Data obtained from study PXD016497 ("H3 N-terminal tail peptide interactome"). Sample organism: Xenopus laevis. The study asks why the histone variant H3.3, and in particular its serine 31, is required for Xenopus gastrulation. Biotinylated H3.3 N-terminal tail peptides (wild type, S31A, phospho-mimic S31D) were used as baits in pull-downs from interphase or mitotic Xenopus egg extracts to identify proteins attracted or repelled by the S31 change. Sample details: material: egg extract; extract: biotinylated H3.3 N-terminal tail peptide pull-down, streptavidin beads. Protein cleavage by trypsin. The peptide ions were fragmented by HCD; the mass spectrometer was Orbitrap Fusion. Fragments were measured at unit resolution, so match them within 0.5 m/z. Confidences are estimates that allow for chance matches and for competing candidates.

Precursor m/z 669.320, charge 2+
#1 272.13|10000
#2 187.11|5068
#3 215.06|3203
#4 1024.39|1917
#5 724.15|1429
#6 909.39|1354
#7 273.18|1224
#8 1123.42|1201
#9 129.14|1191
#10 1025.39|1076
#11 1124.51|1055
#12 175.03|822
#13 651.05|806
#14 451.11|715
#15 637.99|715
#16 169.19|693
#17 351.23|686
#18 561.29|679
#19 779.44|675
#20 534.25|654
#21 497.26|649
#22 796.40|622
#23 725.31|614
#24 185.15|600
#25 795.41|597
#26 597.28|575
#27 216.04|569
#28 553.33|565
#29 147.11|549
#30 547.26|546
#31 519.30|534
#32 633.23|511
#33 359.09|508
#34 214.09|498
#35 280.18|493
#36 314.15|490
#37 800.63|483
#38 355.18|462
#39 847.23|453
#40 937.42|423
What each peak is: y1 +R at 175.03; y2 +P at 272.13; y5 +SSD at 561.29; y6 +Y at 724.15; y7 +A at 795.41; y8 +N at 909.39; y9 +D at 1024.39; y10 +V at 1123.42; b2 +TL at 215.06; b3 +V at 314.15; y10-H2O²⁺ at 553.33; b6-NH3 at 597.28; a2 at 187.11; y6 iso1 at 725.31; y9 iso1 at 1025.39; y10 iso1 at 1124.51
Sequence: TLVDNAYSSDPR
Confidence: very strong
Mods: none | Calculated monoisotopic mass: 1336.6259 Da | Share of listed intensity explained: 67% | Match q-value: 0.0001 | Residues the ladder does not order: T1-L2, S8-D10